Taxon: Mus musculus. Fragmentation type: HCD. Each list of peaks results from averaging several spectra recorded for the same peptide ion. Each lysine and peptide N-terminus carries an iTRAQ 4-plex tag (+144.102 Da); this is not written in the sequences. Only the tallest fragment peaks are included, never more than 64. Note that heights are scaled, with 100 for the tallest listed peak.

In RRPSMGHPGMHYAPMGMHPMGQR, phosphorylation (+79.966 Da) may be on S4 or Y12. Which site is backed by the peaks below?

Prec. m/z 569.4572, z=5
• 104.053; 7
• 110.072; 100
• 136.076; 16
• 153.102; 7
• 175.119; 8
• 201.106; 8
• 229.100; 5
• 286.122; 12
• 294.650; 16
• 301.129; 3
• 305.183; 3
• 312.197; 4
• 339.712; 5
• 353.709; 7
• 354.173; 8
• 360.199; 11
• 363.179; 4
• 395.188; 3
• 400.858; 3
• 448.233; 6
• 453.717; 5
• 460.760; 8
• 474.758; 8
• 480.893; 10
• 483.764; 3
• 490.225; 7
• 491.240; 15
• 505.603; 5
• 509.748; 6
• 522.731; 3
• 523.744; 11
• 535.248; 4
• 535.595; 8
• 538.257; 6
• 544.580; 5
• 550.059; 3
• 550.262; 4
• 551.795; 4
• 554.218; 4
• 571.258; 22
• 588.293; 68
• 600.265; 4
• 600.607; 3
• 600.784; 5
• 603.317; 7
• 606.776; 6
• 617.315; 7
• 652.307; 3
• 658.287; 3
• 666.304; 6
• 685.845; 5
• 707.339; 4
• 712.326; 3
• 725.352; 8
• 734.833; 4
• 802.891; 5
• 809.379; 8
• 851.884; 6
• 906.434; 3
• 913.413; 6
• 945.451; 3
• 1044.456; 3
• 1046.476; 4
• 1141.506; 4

So it is S4: RRPS(ph)MGHPGMHYAPMGMHPMGQR. b_11 3+ at 490.225, b_7 2+ at 523.744 and b_10 2+ at 666.304 can be explained by S4 but not by Y12.

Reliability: 0.99
Explained peaks:
mz,ion
104.05,imm. M
110.07,imm. H
136.08,imm. Y
175.12,y_1
201.11,int PM-CO
229.10,int PM
286.12,int PGM
294.65,y_5 2+
301.13,int HY
312.20,b_4-H3PO4 2+
360.20,y_3
363.18,y_6 2+
400.86,b_9 3+
474.76,b_7-H3PO4 2+
490.23,b_11 3+
491.24,y_4
522.73,y_9 2+
523.74,b_7 2+
544.58,b_12 3+
551.80,b_9-H3PO4 2+
554.22,int PMGMH
571.26,y_10 2+
588.29,y_5
600.61,b_14 3+
600.78,b_9 2+
606.78,y_11 2+
617.32,b_10-H3PO4 2+
666.30,b_10 2+
685.85,b_11-H3PO4 2+
725.35,y_6
734.83,b_11 2+
802.89,b_13-H3PO4 2+
851.88,b_13 2+
913.41,y_8
945.45,b_16-H3PO4 2+
1044.46,y_9
1046.48,b_7
1141.51,y_10